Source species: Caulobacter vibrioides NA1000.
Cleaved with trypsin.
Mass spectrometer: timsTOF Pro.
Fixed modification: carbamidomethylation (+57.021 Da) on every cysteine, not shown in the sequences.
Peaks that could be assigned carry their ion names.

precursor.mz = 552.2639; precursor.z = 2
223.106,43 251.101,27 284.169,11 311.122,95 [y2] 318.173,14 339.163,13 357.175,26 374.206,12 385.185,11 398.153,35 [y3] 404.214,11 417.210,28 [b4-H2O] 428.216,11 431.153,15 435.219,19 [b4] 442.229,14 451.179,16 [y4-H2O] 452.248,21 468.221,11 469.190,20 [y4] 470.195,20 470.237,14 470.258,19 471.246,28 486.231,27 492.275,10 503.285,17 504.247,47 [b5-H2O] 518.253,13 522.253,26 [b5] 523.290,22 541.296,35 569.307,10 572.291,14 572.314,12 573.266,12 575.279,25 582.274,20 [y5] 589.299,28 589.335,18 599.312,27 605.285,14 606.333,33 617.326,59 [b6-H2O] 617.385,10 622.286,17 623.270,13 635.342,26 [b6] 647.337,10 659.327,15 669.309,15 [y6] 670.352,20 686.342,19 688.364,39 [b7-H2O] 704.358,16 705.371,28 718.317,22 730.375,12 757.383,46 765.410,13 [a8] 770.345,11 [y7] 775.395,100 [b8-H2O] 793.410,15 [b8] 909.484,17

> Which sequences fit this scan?
FSVTSLASYE
Conf.: 99%

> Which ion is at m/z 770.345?
The ion observed at m/z 770.345 is y7. It represents the last 7 residues (TSLASYE), charge 1+.

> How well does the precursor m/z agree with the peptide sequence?
The calculated m/z is 552.2664, so the error is -4.5 ppm.